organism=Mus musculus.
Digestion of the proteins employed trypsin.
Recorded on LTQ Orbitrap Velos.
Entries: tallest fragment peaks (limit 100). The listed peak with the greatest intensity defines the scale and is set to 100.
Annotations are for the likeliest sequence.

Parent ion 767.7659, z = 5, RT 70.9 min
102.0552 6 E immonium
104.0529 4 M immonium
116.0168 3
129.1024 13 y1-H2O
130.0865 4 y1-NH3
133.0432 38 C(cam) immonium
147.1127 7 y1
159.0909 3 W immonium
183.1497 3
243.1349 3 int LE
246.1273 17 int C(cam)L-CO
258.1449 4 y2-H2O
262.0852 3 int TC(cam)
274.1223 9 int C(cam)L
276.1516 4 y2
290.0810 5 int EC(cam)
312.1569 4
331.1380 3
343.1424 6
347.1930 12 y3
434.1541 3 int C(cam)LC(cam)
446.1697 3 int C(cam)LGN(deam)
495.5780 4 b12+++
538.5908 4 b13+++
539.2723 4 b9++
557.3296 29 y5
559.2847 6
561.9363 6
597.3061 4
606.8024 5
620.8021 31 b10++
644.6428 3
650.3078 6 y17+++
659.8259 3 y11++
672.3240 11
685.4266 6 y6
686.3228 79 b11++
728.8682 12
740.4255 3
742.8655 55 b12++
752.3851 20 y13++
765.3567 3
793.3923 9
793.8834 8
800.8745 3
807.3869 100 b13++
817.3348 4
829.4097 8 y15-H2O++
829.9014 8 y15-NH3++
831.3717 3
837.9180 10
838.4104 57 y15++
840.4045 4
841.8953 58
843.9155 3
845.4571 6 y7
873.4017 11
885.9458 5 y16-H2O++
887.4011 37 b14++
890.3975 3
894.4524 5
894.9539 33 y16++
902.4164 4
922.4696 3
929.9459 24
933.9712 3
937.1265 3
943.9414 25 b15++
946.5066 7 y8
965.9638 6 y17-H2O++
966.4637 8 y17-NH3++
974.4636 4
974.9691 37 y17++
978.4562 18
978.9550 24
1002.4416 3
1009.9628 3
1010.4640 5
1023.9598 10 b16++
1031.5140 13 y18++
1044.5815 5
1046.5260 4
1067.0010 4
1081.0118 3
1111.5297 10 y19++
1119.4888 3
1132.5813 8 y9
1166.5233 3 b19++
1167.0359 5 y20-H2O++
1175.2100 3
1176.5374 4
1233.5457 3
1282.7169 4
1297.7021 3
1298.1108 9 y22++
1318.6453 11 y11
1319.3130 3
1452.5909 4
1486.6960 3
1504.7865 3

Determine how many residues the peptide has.
32 residues in total.

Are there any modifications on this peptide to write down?
Yes. The peptide carries the following: carbamidomethylation on C14, carbamidomethylation on C16, deamidation on N19 and carbamidomethylation on C26.

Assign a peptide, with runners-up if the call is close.
WRRPHETGGYMLEC(cam)LC(cam)LGN(deam)GKGEWTC(cam)KPIAEK
Match confidence: 95%

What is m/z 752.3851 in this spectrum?
The m/z 752.3851 peak is y13++, meaning the last 13 residues (GKGEWTCKPIAEK), charge 2+.

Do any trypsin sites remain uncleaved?
2, located after R2 and K21.